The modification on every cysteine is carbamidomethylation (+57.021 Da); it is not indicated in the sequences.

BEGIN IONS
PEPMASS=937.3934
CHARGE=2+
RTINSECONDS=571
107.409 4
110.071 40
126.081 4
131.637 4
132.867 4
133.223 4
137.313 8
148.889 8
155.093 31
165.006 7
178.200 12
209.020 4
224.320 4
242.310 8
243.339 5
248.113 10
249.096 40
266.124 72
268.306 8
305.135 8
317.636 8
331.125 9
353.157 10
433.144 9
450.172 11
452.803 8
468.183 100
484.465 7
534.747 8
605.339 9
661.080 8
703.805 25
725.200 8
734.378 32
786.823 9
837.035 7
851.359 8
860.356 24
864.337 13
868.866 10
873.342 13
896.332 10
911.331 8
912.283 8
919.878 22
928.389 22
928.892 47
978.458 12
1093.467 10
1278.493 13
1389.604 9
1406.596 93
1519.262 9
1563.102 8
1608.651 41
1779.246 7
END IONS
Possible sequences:
  HQSDPSEDEDERSSQK: confident, 99%
Elemental formula: C72H112N24O35; Mass error: +0.0 ppm; Backbone bonds with an ion: 9 of 15; Observed mass: 1872.772 Da; Residues the ladder does not order: P5-E7, E9-D10, R12-Q15
Peak labels: 110.071 [imm. H], 248.113 [b2-H2O], 249.096 [b2-NH3], 266.124 [b2], 331.125 [QSD internal], 353.157 [b3], 450.172 [b4-H2O], 468.183 [b4], 605.339 [y5], 703.805 [y12++], 734.378 [y6], 860.356 [y15-NH3++], 864.337 [b15++], 868.866 [y15++], 896.332 [b8], 928.389 [p-H2O++], 928.892 [p-NH3++], 978.458 [y8], 1093.467 [y9], 1389.604 [y12-NH3], 1406.596 [y12], 1608.651 [y14]

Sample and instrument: Recorded for this sample: run type: standard. Dissociation method: HCD. The peptides are synthetic standards.